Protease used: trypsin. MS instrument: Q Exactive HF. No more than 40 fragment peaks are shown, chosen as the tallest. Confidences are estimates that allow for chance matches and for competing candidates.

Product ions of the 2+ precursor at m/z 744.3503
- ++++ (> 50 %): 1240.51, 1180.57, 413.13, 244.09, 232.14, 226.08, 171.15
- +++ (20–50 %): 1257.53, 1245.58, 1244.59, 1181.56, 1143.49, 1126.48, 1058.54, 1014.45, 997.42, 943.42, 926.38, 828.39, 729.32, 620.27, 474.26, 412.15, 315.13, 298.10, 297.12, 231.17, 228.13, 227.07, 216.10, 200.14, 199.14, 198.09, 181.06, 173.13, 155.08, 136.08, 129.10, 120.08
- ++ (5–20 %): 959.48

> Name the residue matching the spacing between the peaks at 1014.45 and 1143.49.
Observed 129.04, residue mass 129.04, matched to glutamate (E).

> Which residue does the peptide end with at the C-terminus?
Valine (V)

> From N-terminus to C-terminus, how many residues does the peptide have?
Its length is 13 residues.

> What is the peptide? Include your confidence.
#1 QDADVEREAENLV	0.99

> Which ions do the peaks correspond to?
y2 +LV at 231.17, y4 +EN at 474.26, y8 at 959.48, y9 +V at 1058.54, y11 +AD at 1244.59, b2 +QD at 244.09, b3 +A at 315.13, b8 at 943.42, b9 +A at 1014.45, b10 +E at 1143.49, b11 +N at 1257.53, b2-H2O at 226.08, b2-NH3 at 227.07, b3-H2O at 297.12, b3-NH3 at 298.10, b4-H2O at 412.15, b4-NH3 at 413.13, b8-NH3 at 926.38, b9-NH3 at 997.42, b10-NH3 at 1126.48, b11-NH3 at 1240.51, b11-H2O^2 at 620.27, a2 at 216.10, int NL-CO at 200.14, int NL at 228.13

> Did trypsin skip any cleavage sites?
Count: 1. Location: after R7.

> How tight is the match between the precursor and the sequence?
theoretical_mz=744.3523; error=-2.6 ppm.

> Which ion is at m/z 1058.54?
For m/z 1058.54, the assignment is y9: the last 9 residues (VEREAENLV), charge 1+.

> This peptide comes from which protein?
Probable NAD(P)H-dependent D-xylose reductase xyl1 (ALT_8268, A0AAN4PQA0, Aspergillus lentulus), residues 625 to 637; number of other genes with the same peptide: 2.